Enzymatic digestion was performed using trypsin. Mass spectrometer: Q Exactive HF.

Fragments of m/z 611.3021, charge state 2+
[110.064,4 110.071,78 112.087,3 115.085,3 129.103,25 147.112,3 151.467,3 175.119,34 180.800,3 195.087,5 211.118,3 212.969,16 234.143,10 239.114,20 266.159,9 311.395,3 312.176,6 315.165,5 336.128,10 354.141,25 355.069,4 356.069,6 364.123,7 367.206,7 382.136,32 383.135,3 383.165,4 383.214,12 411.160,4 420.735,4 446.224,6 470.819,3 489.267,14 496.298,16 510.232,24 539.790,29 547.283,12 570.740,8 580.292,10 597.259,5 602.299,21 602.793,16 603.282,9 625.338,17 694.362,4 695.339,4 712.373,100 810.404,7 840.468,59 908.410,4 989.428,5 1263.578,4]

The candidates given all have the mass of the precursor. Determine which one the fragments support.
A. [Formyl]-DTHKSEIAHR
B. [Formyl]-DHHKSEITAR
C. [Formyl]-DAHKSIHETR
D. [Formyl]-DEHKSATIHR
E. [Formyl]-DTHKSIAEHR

A

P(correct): 0.90
Identified fragments:
mz,ion
175.12,y1
312.18,y2
383.21,y3
496.30,y4
625.34,y5
712.37,y6
840.47,y7
420.74,y7²⁺
489.27,y8²⁺
539.79,y9²⁺
382.14,b3
510.23,b4
597.26,b5
694.36,y6-H2O
695.34,y6-NH3
364.12,b3-H2O
354.14,a3
602.30,p-H2O²⁺
602.79,p-NH3²⁺
211.12,int(TH-CO)
239.11,int(TH)
266.16,int(HK)
367.21,int(THK)
110.07,Imm-H
112.09,Imm-R-NH3